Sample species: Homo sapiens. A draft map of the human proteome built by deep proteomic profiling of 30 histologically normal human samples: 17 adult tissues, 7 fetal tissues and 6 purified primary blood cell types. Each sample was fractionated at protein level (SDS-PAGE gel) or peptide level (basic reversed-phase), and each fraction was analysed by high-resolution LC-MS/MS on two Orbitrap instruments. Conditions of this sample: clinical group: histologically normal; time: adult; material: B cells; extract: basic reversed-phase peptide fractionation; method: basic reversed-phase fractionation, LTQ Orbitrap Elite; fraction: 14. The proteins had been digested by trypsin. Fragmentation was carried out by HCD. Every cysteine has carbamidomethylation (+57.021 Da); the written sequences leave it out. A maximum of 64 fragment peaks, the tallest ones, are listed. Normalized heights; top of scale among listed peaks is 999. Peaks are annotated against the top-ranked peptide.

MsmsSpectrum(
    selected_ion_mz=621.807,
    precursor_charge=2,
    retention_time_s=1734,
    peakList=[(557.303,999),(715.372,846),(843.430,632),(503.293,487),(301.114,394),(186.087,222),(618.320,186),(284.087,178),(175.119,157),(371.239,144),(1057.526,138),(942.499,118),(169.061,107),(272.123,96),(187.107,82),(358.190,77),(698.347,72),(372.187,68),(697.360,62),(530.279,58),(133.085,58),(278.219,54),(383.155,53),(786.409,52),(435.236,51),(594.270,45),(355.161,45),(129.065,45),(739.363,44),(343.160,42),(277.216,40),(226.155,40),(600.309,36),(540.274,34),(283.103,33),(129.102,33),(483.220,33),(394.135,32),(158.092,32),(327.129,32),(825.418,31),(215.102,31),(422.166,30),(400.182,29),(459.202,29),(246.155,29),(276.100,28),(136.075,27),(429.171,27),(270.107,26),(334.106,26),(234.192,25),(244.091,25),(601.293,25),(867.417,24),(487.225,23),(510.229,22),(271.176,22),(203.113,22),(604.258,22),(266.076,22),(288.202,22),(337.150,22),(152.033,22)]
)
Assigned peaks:
y1 +R	175.12
y5	503.29
y6 +N(+0.98)	618.32
y7 +P	715.37
y7++	358.19
y8 +A	786.41
y9 +G	843.43
y10 +V	942.50
y11 +D	1057.53
b2 +GQ	186.09
b3 +D	301.11
b4 +V	400.18
y6-H2O	600.31
y6-NH3	601.29
y7-H2O	697.36
y7-NH3	698.35
y9-H2O	825.42
b2-NH3	169.06
b3-H2O	283.10
b3-NH3	284.09
b4-NH3	383.16
b6-H2O	510.23
a2	158.09
a4	372.19
internal-GA	129.07
internal-DV-CO	187.11
internal-DV	215.10
internal-QD	244.09
internal-PN(+0.98)G	270.11
internal-DVG	272.12
internal-QDV	343.16
Potential peptides:
- GQDVGAPN(+0.98)GALSR, probability 95%
Monoisotopic mass: 1241.6000 Da
Matched intensity: 67%
Protein: Zinc fingers and homeoboxes protein 2 (ZHX2, Q9Y6X8)
Precursor neutral mass: 1241.599 Da
Residues whose order the peaks leave open: G1-Q2, G9-S12